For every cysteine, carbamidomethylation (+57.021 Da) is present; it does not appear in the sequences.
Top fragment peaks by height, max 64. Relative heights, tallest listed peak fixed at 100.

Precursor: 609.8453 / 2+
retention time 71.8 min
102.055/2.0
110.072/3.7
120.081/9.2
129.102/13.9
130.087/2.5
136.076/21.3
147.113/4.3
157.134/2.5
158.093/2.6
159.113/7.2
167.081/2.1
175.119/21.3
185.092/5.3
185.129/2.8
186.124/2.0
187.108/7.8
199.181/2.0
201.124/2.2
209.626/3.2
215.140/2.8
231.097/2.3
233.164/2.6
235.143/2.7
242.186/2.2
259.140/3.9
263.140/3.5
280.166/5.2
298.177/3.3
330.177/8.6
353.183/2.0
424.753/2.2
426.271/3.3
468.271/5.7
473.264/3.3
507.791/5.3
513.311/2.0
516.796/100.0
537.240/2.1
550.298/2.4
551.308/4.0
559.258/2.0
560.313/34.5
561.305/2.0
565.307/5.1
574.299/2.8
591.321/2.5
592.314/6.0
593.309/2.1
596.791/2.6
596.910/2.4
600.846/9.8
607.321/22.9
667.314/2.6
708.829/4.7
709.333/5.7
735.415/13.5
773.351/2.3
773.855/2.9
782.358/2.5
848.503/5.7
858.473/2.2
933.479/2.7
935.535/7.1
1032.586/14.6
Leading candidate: VSPSLKGFLDR, probability 99%
Modified residues: none
Molecular formula: C55H91N15O16
Taxon: Homo sapiens
Observed mass: 1217.676 Da
Residues the ladder does not order: F8-D10
Fragment assignments: {"Imm-F": 120.081, "y1-NH3": 158.093, "a2": 159.113, "int SP-H2O": 167.081, "y1": 175.119, "int SP": 185.092, "int KG": 186.124, "b2": 187.108, "int SL": 201.124, "int LK": 242.186, "b6-NH3++": 298.177, "b4-H2O": 353.183, "y7++": 424.753, "int PSLK": 426.271, "y8++": 468.271, "y9-H2O++": 507.791, "y9++": 516.796, "y4": 550.298, "y10-H2O++": 551.308, "y10++": 560.313, "prec-H2O++": 600.846, "y5": 607.321, "y6": 735.415, "y7": 848.503, "y8": 935.535, "y9": 1032.586}

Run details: Taxon: Homo sapiens. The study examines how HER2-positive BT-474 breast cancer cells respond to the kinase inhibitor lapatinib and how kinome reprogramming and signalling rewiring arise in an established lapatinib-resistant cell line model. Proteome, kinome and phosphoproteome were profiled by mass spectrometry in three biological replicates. Conditions of this sample: material: cultured breast cancer cells. The proteins underwent trypsin digestion. Fragmented by HCD.